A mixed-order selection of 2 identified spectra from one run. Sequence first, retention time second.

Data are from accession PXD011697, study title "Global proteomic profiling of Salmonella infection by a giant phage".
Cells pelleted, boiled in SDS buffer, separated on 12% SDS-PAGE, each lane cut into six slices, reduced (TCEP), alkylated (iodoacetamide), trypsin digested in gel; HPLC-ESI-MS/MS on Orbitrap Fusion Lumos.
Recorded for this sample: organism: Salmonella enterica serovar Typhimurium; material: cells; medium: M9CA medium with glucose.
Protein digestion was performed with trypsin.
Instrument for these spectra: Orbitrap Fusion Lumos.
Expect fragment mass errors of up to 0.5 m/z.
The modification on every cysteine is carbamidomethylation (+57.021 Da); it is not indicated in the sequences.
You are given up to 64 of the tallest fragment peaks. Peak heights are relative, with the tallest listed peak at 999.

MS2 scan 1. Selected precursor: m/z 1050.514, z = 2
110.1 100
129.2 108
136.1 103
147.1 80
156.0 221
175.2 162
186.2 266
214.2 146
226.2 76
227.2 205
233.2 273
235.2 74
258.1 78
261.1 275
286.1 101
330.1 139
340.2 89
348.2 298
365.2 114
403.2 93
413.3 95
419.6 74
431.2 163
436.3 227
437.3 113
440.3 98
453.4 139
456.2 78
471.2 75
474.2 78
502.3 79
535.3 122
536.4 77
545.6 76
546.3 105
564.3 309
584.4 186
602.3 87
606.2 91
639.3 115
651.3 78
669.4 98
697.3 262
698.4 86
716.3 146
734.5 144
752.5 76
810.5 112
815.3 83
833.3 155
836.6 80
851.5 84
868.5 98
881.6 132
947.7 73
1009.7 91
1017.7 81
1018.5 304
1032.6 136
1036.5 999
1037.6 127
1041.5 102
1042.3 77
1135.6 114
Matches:
- NVPYSTDSTVPAASAGELIAH (99%)
Fragment annotation: 1036.5 = y11 | 564.3 = y5-18 | 1018.5 = y11-18 | 186.2 = a2 | 156.0 = y1 | 227.2 = y2 | 214.2 = b2 | 453.4 = y4 | 1037.6 = y11 M+1 | 639.3 = y6 | 1135.6 = y12 | 136.1 = imm. Y | 1041.5 = precursor-18^2 | 110.1 = imm. H | 868.5 = y9 | 340.2 = y3 | 474.2 = b4 | 456.2 = b4-18 | 947.7 = b9-18
Elution time: 67.6 minutes

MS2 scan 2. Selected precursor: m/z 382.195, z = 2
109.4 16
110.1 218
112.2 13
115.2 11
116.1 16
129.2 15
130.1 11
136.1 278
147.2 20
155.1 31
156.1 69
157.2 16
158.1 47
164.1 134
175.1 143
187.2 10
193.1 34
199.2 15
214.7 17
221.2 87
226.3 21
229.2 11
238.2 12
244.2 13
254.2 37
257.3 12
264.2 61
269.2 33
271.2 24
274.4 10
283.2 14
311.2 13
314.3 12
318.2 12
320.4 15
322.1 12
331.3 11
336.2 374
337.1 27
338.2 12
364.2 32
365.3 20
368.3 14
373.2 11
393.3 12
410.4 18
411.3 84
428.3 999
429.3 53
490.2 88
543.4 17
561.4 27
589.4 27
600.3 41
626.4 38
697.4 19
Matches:
- [Delta:H(2)C(2)]-HGDPGVR (90%)
Fragment annotation: 428.3 = y4 | 336.2 = b3 | 136.1 = a1 | 110.1 = imm. H | 175.1 = y1 | 164.1 = b1 | 490.2 = b5 | 221.2 = b2 | 411.3 = y4-17 | 429.3 = y4 M+1 | 158.1 = y1-17 | 600.3 = y6 | 193.1 = a2 | 589.4 = b6 | 561.4 = a6
Elution time: 28.9 minutes